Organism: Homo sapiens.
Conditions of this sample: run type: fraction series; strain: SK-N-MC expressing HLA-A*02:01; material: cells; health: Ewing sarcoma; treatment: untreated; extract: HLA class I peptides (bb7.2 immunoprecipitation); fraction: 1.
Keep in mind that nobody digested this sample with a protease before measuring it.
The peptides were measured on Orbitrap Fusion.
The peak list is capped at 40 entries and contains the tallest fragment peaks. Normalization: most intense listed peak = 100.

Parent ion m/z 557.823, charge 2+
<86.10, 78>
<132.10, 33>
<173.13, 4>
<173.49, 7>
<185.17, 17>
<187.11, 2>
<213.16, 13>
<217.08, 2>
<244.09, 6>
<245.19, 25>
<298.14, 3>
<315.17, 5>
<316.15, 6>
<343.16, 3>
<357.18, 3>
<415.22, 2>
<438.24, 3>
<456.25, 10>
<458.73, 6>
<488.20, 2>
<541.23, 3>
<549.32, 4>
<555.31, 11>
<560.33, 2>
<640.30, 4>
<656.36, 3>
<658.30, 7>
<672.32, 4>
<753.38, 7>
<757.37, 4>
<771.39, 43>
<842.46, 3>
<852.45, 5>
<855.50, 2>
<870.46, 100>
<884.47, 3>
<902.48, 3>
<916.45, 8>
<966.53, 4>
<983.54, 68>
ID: VLAGDVTDVLL
Match confidence: 0.99
Formula: C50H87N11O17
Share of listed intensity explained: 87%
Cleavages seen: 7 of 10
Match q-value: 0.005
Species: Homo sapiens
Neutral mass: 1113.631 Da
Peak annotations: b9 at 870.46, imm L/I at 86.10, b10 at 983.54, b8 at 771.39, y1 at 132.10, y2 at 245.19, a2 at 185.17, b2 at 213.16, b6 at 555.31, b5 at 456.25, b8-18 at 753.38, internal DVT at 316.15, internal AGD at 244.09, b9-18 at 852.45, y9-18 at 884.47, internal LAGD at 357.18, a9 at 842.46, internal DVT-18 at 298.14, internal AGDV at 343.16, y9 at 902.48, b7 at 656.36, b5-18 at 438.24, y5 at 560.33, internal VTDV at 415.22, internal TD at 217.08